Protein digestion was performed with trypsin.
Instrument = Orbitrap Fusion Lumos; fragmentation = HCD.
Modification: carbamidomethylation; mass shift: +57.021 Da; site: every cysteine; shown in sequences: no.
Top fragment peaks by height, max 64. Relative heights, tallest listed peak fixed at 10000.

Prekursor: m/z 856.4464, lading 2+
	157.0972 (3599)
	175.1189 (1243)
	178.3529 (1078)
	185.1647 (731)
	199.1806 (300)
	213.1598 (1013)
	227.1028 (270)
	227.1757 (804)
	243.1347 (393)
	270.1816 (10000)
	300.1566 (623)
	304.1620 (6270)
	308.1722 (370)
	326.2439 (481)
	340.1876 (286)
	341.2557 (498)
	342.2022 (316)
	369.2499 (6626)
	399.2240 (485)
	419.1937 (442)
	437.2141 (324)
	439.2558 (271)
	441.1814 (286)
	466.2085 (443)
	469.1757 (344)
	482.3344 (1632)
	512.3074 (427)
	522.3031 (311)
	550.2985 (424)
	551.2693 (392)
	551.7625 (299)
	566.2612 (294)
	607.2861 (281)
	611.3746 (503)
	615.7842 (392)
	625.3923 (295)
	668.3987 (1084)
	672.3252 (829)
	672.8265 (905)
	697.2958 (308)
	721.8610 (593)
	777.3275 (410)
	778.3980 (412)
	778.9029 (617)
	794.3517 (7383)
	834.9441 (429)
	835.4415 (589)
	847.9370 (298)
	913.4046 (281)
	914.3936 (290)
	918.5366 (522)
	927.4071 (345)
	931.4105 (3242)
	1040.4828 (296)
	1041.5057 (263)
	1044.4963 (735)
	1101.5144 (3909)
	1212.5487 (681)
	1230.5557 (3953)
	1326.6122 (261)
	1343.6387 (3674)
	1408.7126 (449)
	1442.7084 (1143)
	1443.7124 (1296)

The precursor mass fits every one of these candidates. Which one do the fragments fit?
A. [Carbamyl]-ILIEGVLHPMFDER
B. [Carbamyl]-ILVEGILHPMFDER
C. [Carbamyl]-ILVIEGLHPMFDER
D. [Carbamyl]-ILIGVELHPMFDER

C, which is [Carbamyl]-ILVIEGLHPMFDER.

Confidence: fairly confident
Explained peaks: y1 +R (175.1189); y2 +E (304.1620); y3 +D (419.1937); y4 +F (566.2612); y5 +M (697.2958); y6 +P (794.3517); y7 +H (931.4105); y7 2+ (466.2085); y8 +L (1044.4963); y9 +G (1101.5144); y9 2+ (551.2693); y10 +E (1230.5557); y10 2+ (615.7842); y11 +I (1343.6387); y11 2+ (672.3252); y12 +V (1442.7084); y12 2+ (721.8610); y13 2+ +L (778.3980); b1 +[Carbamyl]-I (157.0972); b2 +L (270.1816); b3 +V (369.2499); b4 +I (482.3344); b5 +E (611.3746); b6 +G (668.3987); b8 +LH (918.5366); b12 (1408.7126); y6-NH3 (777.3275); y7-H2O (913.4046); y7-NH3 (914.3936); y10-H2O (1212.5487); y11-NH3 (1326.6122); a3 (341.2557); p-NH3 2+ (847.9370); LV-CO internal (185.1647); LV internal (213.1598); IE internal (243.1347); IEG internal (300.1566); GLH internal (308.1722); LVI internal (326.2439); VIE internal (342.2022); VIEG internal (399.2240); EGLH internal (437.2141); y11 2+ M+1 (672.8265); y13 2+ M+1 (778.9029); y12 M+1 (1443.7124)